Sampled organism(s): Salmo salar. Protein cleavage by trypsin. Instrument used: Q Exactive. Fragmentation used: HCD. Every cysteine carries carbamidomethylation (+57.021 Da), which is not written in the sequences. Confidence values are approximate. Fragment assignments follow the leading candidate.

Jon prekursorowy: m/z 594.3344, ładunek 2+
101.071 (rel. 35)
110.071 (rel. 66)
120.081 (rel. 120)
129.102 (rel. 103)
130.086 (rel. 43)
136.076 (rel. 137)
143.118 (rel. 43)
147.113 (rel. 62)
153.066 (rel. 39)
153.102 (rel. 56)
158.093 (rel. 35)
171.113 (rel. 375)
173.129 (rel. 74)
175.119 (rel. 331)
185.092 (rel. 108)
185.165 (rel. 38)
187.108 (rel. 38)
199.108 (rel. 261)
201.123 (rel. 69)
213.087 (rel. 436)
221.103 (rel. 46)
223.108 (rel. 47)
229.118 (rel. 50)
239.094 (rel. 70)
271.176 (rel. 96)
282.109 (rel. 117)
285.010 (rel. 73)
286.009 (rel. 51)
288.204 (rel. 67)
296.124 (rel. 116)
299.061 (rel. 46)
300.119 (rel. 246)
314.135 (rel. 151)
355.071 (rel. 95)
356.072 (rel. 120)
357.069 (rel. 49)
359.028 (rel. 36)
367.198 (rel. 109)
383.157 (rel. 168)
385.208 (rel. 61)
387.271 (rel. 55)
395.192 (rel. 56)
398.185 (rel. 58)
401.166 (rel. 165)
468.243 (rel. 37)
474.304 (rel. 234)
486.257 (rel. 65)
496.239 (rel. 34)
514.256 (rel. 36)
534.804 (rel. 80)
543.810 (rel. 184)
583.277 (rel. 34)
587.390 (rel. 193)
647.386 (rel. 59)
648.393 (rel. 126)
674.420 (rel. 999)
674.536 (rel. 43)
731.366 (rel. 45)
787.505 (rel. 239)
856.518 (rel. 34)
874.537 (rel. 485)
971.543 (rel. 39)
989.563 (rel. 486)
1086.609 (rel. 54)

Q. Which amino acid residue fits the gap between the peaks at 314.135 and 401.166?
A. A residue mass of 87.032, that of serine (S), matches the observed gap of 87.031.

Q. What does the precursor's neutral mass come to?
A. In daltons, 1186.654, from (m/z − 1.00728) × 2.

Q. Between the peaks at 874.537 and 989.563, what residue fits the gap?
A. The spacing comes out at 115.026. That corresponds to aspartate (D), residue mass 115.027.

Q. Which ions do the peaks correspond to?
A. 158.093 [y(1)-NH3] | 171.113 [a(2)] | 173.129 [SI-CO internal] | 175.119 [y(1)] | 185.092 [PD-CO internal] | 187.108 [SV internal] | 199.108 [b(2)] | 201.123 [SI internal] | 213.087 [PD internal] | 271.176 [y(2)-NH3] | 282.109 [PDS-H2O internal] | 288.204 [y(2)] | 296.124 [b(3)-H2O] | 300.119 [PDS internal] | 314.135 [b(3)] | 383.157 [b(4)-H2O] | 387.271 [y(3)] | 401.166 [b(4)] | 474.304 [y(4)] | 486.257 [a(5)] | 496.239 [b(5)-H2O] | 514.256 [b(5)] | 534.804 [y(10)-H2O^2+] | 543.810 [y(10)^2+] | 583.277 [b(6)-H2O] | 587.390 [y(5)] | 674.420 [y(6)] | 787.505 [y(7)] | 856.518 [y(8)-H2O] | 874.537 [y(8)] | 989.563 [y(9)] | 1086.609 [y(10)]

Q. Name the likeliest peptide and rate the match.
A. TPDSISISVLR, 99%

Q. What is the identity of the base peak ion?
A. m/z 674.420 represents y(6), namely the last 6 residues (SISVLR), charge 1+.

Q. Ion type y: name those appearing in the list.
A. y1, y2, y3, y4, y5, y6, y7, y8, y9 and y10.

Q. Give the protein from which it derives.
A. Hemicentin-1-like (LOC106598884, A0ABM3EE95), residues 112 to 122.